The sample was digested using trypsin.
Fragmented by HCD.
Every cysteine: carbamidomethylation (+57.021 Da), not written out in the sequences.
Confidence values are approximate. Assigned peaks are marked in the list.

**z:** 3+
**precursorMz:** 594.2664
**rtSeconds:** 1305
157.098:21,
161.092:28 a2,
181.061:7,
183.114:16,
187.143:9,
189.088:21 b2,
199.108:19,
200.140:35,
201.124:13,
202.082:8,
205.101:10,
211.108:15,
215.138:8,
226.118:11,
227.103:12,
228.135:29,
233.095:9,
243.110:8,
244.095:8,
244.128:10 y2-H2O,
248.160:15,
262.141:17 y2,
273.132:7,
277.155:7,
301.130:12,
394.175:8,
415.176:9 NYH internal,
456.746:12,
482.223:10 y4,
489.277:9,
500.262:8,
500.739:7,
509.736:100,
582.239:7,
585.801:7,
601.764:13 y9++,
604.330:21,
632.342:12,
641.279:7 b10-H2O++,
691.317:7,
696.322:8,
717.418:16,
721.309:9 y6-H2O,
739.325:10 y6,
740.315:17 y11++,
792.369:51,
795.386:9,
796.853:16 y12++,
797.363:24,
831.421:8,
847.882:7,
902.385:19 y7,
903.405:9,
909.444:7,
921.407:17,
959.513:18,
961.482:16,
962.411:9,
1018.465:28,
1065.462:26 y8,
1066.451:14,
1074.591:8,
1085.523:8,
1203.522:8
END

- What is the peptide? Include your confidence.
  STLNYHYYEQGYDK - 0.99

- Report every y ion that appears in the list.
  y2, y4, y6, y7, y8, y9, y11 and y12.

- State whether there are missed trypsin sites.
  No.

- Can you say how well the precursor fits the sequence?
  Computed m/z 594.2653, giving +1.9 ppm error.